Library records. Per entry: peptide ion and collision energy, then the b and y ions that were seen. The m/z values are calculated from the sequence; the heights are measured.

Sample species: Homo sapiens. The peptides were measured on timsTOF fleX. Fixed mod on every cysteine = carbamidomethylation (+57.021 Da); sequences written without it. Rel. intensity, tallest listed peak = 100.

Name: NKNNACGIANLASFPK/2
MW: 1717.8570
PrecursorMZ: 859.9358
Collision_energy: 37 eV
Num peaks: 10
244.166 100 y2
478.266 65 y4
542.268 67 b5
702.299 37 b6
776.430 45 y7
872.404 39 b8
943.441 65 b9
1017.573 41 y10
1177.603 40 y11
1241.606 38 b12

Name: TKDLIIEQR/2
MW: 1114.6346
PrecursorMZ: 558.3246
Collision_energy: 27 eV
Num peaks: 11
230.150 47 b2
303.178 78 y2
345.177 14 b3
432.220 11 y3
458.261 75 b4
545.304 53 y4
571.345 96 b5
658.388 100 y5
684.429 27 b6
771.472 64 y6
886.499 67 y7

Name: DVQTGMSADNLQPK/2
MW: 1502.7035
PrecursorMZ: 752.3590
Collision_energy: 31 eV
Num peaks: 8
444.209 100 b4
714.378 93 y6
785.415 30 y7
790.340 59 b8
872.447 98 y8
905.367 87 b9
1060.509 46 y10
1161.557 39 y11

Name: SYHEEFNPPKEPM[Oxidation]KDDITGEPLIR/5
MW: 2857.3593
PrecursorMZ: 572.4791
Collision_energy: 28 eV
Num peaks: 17
288.203 50 y2
388.162 42 b3
401.287 46 y3
498.340 100 y4
502.709 50 b8++
517.204 75 b4
551.235 37 b9++
627.382 6 y5
646.247 14 b5
679.804 42 b11++
684.404 42 y6
750.890 17 y13++
785.452 15 y7
793.315 9 b6
907.358 54 b7
980.923 35 b16++
1004.411 37 b8

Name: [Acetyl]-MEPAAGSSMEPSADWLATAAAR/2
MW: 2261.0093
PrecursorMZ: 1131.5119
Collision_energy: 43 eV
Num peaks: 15
317.193 100 y3
471.191 36 b4
489.278 57 y5
542.228 89 b5
560.315 10 y6
599.249 82 b6
673.399 52 y7
686.281 45 b7
904.354 29 b9
974.505 10 y9
1033.396 29 b10
1045.542 37 y10
1132.575 62 y11
1229.627 70 y12
1576.742 23 y15

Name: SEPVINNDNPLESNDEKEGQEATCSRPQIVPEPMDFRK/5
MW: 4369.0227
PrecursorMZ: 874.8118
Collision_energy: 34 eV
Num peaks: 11
314.135 11 b3
397.205 100 y6++
413.203 46 b4
510.253 100 y8++
526.287 72 b5
793.403 100 y6
922.445 16 y7
1012.956 50 b18++
1016.509 54 y17++
1019.498 45 y8
1080.496 50 b10

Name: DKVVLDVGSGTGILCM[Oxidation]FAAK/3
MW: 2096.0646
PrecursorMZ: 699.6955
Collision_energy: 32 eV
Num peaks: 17
343.198 8 b3
428.706 60 y7++
442.266 50 b4
485.248 41 y8++
555.350 85 b5
564.283 100 y10++
583.291 21 y5
621.340 65 b13++
664.820 45 y13++
670.377 61 b6
743.321 32 y6
826.467 47 b8
856.406 72 y7
969.490 21 y8
1026.511 37 y9
1127.559 58 y10
1128.589 24 b12

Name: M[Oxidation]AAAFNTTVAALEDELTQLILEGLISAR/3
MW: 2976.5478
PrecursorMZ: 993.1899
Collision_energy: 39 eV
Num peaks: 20
333.188 61 y3
446.272 68 y4
559.356 65 y5
606.869 93 y11++
616.378 73 y6
622.265 48 b6
723.313 31 b7
745.420 61 y7
824.361 67 b8
858.504 100 y8
923.429 56 b9
971.588 33 y9
994.466 24 b10
1065.503 64 b11
1084.672 89 y10
1178.587 47 b12
1212.731 53 y11
1235.674 45 y23++
1307.630 63 b13
1313.779 36 y12

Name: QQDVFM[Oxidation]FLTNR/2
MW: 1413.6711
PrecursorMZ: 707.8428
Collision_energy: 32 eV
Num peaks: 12
390.210 69 y3
471.220 11 b4
503.294 87 y4
650.362 48 y5
797.397 61 y6
912.392 52 b7
944.466 100 y7
1043.534 42 y8
1126.524 27 b9
1158.561 44 y9
1240.567 12 b10
1286.620 35 y10

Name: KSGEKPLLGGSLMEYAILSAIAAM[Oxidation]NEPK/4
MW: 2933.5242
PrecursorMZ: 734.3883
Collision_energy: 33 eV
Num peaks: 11
388.684 83 y7++
634.286 40 y5
705.324 31 y6
714.382 100 b14++
776.361 48 y7
795.913 38 b15++
831.432 71 b16++
889.445 27 y8
1047.514 94 y10
1160.598 49 y11
1661.857 11 b16

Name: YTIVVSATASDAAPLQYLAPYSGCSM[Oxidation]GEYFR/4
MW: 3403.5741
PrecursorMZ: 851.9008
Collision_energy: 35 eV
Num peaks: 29
378.202 26 b3
477.271 45 b4
485.251 43 y3
533.210 52 y8++
576.339 85 b5
605.237 53 y10++
614.293 38 y4
663.371 11 b6
671.315 73 y5
686.768 100 y11++
735.295 46 y12++
770.813 74 y13++
818.350 68 y6
835.456 48 b8
905.382 47 y7
906.493 32 b9
908.887 100 y15++
993.525 22 b10
1029.458 74 y17++
1065.413 32 y8
1077.985 49 y18++
1108.552 87 b11
1113.503 76 y19++
1122.434 41 y9
1179.589 59 b12
1209.466 26 y10
1250.626 57 b13
1469.582 23 y12
1621.263 10 y30++